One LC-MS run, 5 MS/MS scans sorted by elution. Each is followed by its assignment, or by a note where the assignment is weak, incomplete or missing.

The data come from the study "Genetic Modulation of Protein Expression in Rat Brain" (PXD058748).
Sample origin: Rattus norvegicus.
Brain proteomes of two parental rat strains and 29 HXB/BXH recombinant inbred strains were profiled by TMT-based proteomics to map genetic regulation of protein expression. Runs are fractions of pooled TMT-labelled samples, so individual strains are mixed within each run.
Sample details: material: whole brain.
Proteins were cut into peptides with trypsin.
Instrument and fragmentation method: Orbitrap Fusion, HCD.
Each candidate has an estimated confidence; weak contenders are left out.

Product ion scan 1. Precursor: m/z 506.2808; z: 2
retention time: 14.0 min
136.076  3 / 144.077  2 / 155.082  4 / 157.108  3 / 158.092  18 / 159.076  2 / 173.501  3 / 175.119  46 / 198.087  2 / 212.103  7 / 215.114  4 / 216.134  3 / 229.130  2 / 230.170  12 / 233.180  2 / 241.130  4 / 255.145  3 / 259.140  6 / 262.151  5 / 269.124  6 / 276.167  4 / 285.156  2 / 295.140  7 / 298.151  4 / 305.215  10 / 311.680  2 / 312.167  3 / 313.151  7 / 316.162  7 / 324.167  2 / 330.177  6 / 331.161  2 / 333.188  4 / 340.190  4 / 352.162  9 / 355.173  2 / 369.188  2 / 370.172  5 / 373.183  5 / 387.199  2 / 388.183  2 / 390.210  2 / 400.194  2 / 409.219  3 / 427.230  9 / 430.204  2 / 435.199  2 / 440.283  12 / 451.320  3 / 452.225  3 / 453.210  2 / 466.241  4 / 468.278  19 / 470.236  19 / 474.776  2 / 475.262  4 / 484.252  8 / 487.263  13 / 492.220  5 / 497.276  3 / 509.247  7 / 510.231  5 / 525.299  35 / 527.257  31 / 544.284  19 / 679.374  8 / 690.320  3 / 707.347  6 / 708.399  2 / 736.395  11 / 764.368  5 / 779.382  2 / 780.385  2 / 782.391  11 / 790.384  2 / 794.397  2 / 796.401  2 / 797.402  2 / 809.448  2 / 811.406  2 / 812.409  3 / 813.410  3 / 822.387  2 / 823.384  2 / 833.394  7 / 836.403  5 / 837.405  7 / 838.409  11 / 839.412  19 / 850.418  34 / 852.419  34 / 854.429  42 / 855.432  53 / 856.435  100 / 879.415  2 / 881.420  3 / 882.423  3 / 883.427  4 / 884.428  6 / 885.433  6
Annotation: 175.12 (y1), 333.19 (y3), 390.21 (y4), 487.26 (y5), 544.28 (y6), 468.28 (b1), 525.30 (b2), 679.37 (b4), 157.11 (y1-H2O), 158.09 (y1-NH3), 215.11 (y2-NH3), 316.16 (y3-NH3), 373.18 (y4-NH3), 470.24 (y5-NH3), 527.26 (y6-NH3), 440.28 (a1), 497.28 (parent-H2O^2), 212.10 (int(GPG)), 313.15 (int(GPGT)), 136.08 (Imm-Y), 305.22 (cleaved tag)
What it could be:
#1 (tmtpro)-YGPGTGR	0.55
#2 (tmtpro)-YGPGGTR	0.10
#3 none of these	0.35
These differ by one swap of neighbours.

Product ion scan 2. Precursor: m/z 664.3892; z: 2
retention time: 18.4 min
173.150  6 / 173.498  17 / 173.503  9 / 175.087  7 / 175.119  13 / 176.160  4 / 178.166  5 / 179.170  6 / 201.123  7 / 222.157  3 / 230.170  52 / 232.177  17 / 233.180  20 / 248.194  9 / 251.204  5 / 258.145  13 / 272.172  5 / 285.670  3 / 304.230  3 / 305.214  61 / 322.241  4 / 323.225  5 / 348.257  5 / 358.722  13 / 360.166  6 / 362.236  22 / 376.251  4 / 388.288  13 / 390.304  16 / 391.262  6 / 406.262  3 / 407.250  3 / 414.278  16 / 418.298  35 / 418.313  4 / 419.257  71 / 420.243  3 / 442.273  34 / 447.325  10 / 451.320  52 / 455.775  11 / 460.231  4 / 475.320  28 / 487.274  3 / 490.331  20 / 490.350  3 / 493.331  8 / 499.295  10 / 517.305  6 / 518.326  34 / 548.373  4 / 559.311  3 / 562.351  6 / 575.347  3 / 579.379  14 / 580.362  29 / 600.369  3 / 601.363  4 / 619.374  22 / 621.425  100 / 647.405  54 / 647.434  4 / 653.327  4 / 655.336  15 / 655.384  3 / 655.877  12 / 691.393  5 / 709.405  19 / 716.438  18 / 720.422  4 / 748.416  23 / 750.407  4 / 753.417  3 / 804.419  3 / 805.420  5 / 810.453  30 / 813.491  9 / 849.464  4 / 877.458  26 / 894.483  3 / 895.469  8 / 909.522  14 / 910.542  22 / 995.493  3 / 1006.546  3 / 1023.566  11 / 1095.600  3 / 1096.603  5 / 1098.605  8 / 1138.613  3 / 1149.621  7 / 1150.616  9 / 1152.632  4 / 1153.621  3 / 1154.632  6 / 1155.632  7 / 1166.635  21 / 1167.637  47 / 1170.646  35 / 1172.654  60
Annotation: 451.32 (y1), 580.36 (y2), 709.41 (y3), 362.24 (b1), 475.32 (b2), 562.35 (b3), 619.37 (b4), 748.42 (b5), 877.46 (b6), 691.39 (y3-H2O), 601.36 (b4-H2O), 447.33 (a2), 720.42 (a5), 849.46 (a6), 655.38 (parent-H2O^2), 655.88 (parent-NH3^2), 305.21 (cleaved tag)
What it could be:
#1 (tmtpro)-GLSGEEK(tmtpro)	0.70
#2 none of these	0.30

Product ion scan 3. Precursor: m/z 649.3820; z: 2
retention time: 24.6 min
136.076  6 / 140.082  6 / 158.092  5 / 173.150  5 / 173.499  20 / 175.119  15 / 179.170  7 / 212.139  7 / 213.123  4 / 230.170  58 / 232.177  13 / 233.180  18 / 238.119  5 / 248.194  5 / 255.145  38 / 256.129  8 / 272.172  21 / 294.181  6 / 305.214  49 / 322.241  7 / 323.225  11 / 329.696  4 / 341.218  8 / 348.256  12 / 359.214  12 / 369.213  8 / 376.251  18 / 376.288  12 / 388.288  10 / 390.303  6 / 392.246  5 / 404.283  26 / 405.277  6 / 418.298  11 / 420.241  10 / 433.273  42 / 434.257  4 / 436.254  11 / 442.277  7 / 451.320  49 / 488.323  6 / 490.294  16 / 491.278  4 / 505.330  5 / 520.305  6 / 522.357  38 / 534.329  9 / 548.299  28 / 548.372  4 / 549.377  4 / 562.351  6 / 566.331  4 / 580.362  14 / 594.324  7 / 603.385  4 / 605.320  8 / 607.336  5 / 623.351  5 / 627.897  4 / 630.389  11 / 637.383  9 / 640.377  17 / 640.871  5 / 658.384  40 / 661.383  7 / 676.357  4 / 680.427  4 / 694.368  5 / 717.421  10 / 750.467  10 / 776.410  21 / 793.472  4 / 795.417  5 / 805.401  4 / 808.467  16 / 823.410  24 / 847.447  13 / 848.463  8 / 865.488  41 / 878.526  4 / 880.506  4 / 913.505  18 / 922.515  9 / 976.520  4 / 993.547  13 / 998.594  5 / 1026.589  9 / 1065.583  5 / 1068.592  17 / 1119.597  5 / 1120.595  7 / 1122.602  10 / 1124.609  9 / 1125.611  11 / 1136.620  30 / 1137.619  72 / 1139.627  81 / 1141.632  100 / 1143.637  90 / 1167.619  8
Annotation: 175.12 (y1), 272.17 (y2), 442.28 (y4), 640.38 (y6), 808.47 (y8), 865.49 (y9), 433.27 (b1), 490.29 (b2), 658.38 (b4), 913.51 (b7), 1026.59 (b8), 158.09 (y1-NH3), 255.15 (y2-NH3), 623.35 (y6-NH3), 848.46 (y9-NH3), 405.28 (a1), 630.39 (a4), 998.59 (a8), 640.87 (parent-NH3^2), 238.12 (int(PTG-H2O)), 256.13 (int(PTG)), 369.21 (int(PTGL)), 305.21 (cleaved tag)
What it could be:
#1 (tmtpro)-QGPAPTGLPR	0.90
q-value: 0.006
From protein: Serine/threonine-protein kinase MRCK beta (Cdc42bpb, Q7TT49)
Taxon: Rattus norvegicus

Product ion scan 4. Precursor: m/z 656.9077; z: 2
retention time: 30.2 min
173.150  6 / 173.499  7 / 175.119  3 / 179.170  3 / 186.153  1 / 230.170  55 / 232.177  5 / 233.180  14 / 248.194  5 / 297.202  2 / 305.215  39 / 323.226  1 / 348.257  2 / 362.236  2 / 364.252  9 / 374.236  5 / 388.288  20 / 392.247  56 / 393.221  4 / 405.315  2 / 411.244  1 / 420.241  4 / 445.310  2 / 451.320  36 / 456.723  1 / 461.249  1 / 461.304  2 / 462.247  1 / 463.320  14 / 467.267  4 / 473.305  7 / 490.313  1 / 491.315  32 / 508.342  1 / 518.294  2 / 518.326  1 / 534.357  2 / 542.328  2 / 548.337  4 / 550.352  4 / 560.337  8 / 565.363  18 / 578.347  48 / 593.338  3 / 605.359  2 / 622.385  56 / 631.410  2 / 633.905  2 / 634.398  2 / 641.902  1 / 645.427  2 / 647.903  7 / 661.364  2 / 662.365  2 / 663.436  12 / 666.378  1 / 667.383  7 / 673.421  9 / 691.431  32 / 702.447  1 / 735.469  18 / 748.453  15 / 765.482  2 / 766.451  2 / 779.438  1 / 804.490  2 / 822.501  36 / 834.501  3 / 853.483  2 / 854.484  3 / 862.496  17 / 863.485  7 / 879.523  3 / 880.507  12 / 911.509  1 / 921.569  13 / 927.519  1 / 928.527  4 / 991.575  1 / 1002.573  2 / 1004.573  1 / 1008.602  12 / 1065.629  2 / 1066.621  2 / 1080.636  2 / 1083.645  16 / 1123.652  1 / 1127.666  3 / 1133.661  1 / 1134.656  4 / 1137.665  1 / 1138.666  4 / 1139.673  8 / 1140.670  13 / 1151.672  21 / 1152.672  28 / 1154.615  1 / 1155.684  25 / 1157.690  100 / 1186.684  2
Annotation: 451.32 (y1), 565.36 (y2), 622.39 (y3), 735.47 (y4), 822.50 (y5), 921.57 (y6), 392.25 (b1), 491.32 (b2), 578.35 (b3), 691.43 (b4), 748.45 (b5), 862.50 (b6), 548.34 (y2-NH3), 605.36 (y3-NH3), 804.49 (y5-H2O), 473.31 (b2-H2O), 560.34 (b3-H2O), 673.42 (b4-H2O), 364.25 (a1), 463.32 (a2), 550.35 (a3), 663.44 (a4), 834.50 (a6), 647.90 (parent-H2O^2), 305.22 (cleaved tag)
What it could be:
#1 (tmtpro)-SVSLGNK(tmtpro)	0.95
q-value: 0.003

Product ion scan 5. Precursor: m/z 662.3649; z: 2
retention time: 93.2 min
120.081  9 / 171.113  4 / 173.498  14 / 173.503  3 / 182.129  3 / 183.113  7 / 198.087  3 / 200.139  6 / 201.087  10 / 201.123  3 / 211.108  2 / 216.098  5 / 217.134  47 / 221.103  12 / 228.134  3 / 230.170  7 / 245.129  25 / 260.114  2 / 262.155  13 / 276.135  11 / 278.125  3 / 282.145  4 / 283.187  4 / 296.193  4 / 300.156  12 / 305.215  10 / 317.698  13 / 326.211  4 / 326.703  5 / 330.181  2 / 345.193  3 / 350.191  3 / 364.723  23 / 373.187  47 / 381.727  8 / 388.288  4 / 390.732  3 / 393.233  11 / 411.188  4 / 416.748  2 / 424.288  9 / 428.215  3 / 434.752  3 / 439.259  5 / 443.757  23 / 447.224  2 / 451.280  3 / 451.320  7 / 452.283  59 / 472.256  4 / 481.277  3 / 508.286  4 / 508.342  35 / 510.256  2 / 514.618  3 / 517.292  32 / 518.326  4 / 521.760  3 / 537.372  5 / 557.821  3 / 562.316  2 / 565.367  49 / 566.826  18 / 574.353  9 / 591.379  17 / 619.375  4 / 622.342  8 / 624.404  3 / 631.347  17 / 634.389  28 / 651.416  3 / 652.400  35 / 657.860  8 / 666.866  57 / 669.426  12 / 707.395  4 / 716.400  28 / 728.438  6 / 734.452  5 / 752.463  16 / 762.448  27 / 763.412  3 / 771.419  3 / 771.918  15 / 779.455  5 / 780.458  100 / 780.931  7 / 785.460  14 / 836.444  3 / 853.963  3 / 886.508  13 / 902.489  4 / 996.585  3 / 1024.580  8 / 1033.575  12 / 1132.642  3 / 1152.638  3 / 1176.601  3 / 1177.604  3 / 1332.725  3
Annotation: 565.37 (y3), 728.44 (y4), 364.72 (y4^2), 785.46 (y5), 393.23 (y5^2)
What it could be:
#1 (tmtpro)-M(ox)SGYGGK(tmtpro)	0.70
#2 none of these	0.30